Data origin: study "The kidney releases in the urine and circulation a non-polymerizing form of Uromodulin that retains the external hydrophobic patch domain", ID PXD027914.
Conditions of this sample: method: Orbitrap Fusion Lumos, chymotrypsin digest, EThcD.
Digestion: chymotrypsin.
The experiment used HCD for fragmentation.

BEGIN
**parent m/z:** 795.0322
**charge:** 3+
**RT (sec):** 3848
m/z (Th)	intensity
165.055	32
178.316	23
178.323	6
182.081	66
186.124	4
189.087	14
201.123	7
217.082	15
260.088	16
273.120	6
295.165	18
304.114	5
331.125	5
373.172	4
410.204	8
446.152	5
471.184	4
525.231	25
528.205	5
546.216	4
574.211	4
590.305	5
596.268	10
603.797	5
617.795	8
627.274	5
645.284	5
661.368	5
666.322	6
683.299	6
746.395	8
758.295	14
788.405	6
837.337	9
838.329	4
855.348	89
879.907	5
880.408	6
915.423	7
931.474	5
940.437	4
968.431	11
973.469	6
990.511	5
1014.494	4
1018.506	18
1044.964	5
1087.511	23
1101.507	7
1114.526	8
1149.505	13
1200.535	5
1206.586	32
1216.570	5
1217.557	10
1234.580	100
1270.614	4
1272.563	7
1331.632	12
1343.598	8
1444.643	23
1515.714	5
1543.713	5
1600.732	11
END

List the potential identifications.
SESGQGVTARNFPPSQDASGDLY [99%]

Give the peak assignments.
182.08 is y1, 295.17 is y2, 1149.51 is y11, 217.08 is b2, 304.11 is b3, 546.22 is b6, 645.28 is b7, 973.47 is b10, 1087.51 is b11, 1234.58 is b12, 617.80 is b12++, 1331.63 is b13, 666.32 is b13++, 1515.71 is b15, 879.91 is b17++, 915.42 is b18++, 1044.96 is b21++, 1101.51 is b22++, 471.18 is b5-H2O, 528.21 is b6-H2O, 627.27 is b7-H2O, 1216.57 is b12-H2O, 1217.56 is b12-NH3, 189.09 is a2, 1206.59 is a12, 201.12 is int VT, 260.09 is int SGD, 273.12 is int SGQ, 331.13 is int SQD, 373.17 is int SGDL, 410.20 is int PPSQ, 525.23 is int PPSQD, 596.27 is int PPSQDA, 880.41 is b17++ isotope

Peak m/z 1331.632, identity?
The identity of the m/z 1331.632 peak is b13: the first 13 residues (SESGQGVTARNFP), charge 1+.

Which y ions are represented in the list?
y1, y2 and y11.

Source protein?
Immunoglobulin heavy constant alpha 1 (IGHA1, P01876), residues 42 to 64.